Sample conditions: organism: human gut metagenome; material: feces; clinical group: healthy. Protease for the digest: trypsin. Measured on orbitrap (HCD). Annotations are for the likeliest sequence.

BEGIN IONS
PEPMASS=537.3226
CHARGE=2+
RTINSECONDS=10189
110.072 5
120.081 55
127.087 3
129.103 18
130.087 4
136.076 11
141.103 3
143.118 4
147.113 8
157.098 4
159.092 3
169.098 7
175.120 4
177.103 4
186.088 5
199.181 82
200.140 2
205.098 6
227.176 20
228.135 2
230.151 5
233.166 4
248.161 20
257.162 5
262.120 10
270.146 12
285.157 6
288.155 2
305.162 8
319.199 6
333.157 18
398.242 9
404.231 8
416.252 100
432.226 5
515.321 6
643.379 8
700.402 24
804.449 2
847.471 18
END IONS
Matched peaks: 147.113 -> y1, 248.161 -> y2, 319.199 -> y3, 416.252 -> y4, 515.321 -> y5, 643.379 -> y7, 700.402 -> y8, 847.471 -> y9, 227.176 -> b2, 129.103 -> y1-H2O, 130.087 -> y1-NH3, 230.151 -> y2-H2O, 398.242 -> y4-H2O, 199.181 -> a2, 141.103 -> PA-CO internal, 169.098 -> PA internal, 177.103 -> FG-CO internal, 186.088 -> GGA internal, 205.098 -> FG internal, 228.135 -> GAV internal, 262.120 -> FGG internal, 270.146 -> PAT internal, 285.157 -> GGAV internal, 333.157 -> FGGA internal, 120.081 -> imm. F
What it could be:
1) LIFGGAVPATK - 99%
Modifications: none | Calculated mass: 1072.6281 Da | Precursor error: +2.4 ppm | Intensity explained: 87% | Cleavages seen: 8 of 10 | Order not shown by the fragments: G5-A6